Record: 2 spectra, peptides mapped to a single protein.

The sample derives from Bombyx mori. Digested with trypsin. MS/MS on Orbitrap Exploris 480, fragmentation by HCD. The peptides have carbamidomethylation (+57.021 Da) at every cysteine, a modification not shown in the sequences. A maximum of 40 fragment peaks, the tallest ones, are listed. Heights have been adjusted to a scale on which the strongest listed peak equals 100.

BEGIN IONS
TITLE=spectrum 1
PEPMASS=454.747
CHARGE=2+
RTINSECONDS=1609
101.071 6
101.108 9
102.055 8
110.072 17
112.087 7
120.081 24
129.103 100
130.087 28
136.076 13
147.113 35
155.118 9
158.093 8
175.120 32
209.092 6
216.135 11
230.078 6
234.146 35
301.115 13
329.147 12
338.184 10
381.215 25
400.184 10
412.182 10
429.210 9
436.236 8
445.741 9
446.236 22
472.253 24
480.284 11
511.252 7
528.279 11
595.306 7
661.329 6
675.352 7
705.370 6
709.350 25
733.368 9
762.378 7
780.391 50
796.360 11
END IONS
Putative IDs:
1. KANDVFSK (prob. 0.99)
Matched peaks:
m/z 101.108: a1
m/z 120.081: imm. F
m/z 129.103: y1-H2O
m/z 130.087: y1-NH3
m/z 147.113: y1
m/z 216.135: y2-H2O
m/z 230.078: ND internal
m/z 234.146: y2
m/z 301.115: AND internal
m/z 329.147: NDV internal
m/z 381.215: y3
m/z 400.184: ANDV internal
m/z 412.182: b4-NH3
m/z 429.210: b4
m/z 445.741: precursor-H2O^2+
m/z 446.236: precursor-NH3^2+
m/z 480.284: y4
m/z 511.252: b5-NH3
m/z 528.279: b5
m/z 595.306: y5
m/z 675.352: b6
m/z 709.350: y6
m/z 762.378: b7
m/z 780.391: y7

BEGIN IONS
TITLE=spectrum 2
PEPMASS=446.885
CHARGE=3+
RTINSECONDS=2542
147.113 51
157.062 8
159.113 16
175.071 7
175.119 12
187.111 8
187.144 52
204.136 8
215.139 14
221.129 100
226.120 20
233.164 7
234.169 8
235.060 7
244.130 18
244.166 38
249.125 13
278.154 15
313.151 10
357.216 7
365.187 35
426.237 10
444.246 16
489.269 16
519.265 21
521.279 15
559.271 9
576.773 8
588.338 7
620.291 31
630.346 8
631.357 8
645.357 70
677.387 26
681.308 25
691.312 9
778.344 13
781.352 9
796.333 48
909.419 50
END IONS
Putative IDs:
1. VSDKLDCGVSMK (prob. 0.99)
Matched peaks:
m/z 147.113: y1
m/z 159.113: a2
m/z 187.111: b2
m/z 226.120: GVS-H2O internal
m/z 244.130: GVS internal
m/z 278.154: y2
m/z 357.216: DKL internal
m/z 365.187: y3
m/z 444.246: SDKL internal
m/z 519.265: y9^2+
m/z 521.279: y5
m/z 576.773: y10^2+
m/z 620.291: y11^2+
m/z 681.308: y6
m/z 796.333: y7
m/z 909.419: y8

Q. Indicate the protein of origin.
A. Voltage-dependent anion-selective channel protein 3 (101739703, A0A8R2APP9).

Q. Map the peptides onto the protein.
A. KANDVFSK (96-103), VSDKLDCGVSMK (281-292).

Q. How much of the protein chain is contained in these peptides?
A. They account for 20 of the protein's 366 residues (5%).